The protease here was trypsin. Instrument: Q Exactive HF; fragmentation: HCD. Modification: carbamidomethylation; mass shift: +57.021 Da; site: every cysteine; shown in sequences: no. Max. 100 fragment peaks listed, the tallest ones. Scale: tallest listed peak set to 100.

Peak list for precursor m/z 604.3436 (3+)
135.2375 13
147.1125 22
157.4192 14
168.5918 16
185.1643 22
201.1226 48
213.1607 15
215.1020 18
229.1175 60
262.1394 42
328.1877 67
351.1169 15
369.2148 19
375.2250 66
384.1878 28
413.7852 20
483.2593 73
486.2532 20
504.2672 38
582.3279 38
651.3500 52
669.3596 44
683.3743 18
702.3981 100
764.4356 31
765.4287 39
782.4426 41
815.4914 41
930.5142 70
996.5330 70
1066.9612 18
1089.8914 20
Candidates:
* VPTANVSLVDLVVELDK [very likely, 90%]
* PVTANVSLVDLVVELDK [long shot, 5%]
Mods: none
Calculated monoisotopic mass: 1810.0088 Da
Error: +0.1 ppm
Intensity explained: 89%
Backbone bonds with an ion: 12 of 16
Neutral mass: 1810.009 Da
Order not shown by the fragments: V1-A4
Peak labels (top candidate): y1+ (147.1125) | internal-LV-CO (185.1643) | internal-SL (201.1226) | internal-LV (213.1607) | internal-VD (215.1020) | internal-DL (229.1175) | y2+ (262.1394) | internal-LVD (328.1877) | b4+ (369.2148) | y3+ (375.2250) | internal-PTAN (384.1878) | b5+ (483.2593) | y4-H2O+ (486.2532) | y4+ (504.2672) | b6+ (582.3279) | b7-H2O+ (651.3500) | b7+ (669.3596) | y6+ (702.3981) | b8-H2O+ (764.4356) | b8-NH3+ (765.4287) | b8+ (782.4426) | y7+ (815.4914) | y8+ (930.5142) | b10+ (996.5330)